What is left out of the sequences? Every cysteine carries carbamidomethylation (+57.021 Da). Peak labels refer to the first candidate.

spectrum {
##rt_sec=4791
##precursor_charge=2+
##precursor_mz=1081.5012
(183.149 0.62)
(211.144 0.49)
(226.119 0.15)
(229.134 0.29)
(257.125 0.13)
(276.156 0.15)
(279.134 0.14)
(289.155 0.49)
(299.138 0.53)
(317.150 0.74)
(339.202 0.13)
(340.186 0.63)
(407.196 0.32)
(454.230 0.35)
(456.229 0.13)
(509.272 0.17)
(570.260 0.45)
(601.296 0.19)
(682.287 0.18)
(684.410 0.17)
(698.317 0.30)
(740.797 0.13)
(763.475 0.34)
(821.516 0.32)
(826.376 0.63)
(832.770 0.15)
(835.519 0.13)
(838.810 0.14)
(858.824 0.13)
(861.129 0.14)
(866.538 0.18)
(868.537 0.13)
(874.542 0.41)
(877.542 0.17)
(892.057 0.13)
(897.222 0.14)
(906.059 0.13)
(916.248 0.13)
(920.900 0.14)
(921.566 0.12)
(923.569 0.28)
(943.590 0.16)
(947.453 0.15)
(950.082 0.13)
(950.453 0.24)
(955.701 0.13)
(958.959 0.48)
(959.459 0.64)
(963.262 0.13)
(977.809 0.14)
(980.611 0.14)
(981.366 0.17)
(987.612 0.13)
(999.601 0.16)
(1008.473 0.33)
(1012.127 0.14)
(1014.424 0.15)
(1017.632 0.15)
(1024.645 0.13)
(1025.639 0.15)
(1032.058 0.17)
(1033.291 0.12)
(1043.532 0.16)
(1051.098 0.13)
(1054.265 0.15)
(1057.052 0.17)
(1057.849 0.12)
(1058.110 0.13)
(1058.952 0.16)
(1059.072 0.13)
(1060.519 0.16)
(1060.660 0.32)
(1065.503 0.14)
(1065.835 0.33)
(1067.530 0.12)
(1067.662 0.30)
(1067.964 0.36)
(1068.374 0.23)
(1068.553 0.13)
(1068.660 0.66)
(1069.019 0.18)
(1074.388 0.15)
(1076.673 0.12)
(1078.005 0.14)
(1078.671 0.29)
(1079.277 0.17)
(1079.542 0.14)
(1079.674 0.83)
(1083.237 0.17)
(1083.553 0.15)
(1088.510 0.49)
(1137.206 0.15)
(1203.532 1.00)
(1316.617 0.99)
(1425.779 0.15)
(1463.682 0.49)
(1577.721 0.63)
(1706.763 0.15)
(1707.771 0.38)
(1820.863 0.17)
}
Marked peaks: 276.156 is y2 +EK, 407.196 is y3 +M, 570.260 is y4 +Y, 698.317 is y5 +Q, 826.376 is y6 +Q, 1088.510 is y8 +YV, 1203.532 is y9 +D, 1316.617 is y10 +L, 1463.682 is y11 +F, 1577.721 is y12 +N, 1706.763 is y13 +E, 958.959 is y15(2+) +PL, 456.229 is b5, 959.459 is b9, 950.453 is y15-NH3(2+), 682.287 is b7-NH3, 340.186 is internal PLE, 454.230 is internal PLEN, 601.296 is internal PLENF
Likeliest peptide: GGMPLENFLDYVQQYMEK
Chance of being right: 0.99
Formula: C97H144N22O30S2
Theoretical neutral mass: 2160.9860 Da
Bond coverage: 12 of 17
Protein: Cation or drug efflux system protein (slr0369, Q55584)
Organism: Synechocystis sp.
Order taken from the database: G1-M3, P4-L5, Y11-V12, E17-K18

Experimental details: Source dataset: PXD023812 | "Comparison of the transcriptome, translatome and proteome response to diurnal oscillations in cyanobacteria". The sample originates from Synechocystis sp. PCC 6803 substr. GT-I. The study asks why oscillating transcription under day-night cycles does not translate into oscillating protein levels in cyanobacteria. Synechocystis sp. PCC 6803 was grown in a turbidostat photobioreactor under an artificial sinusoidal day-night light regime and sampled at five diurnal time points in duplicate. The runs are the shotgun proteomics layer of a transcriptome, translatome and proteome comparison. The sample: strain: PCC 6803 substrain GT-I; material: cells; medium: BG-11; setting: turbidostat photobioreactor, artificial day-night light regime, 7% CO2. For digestion, trypsin was used. Instrument and fragmentation method: Q Exactive HF, HCD.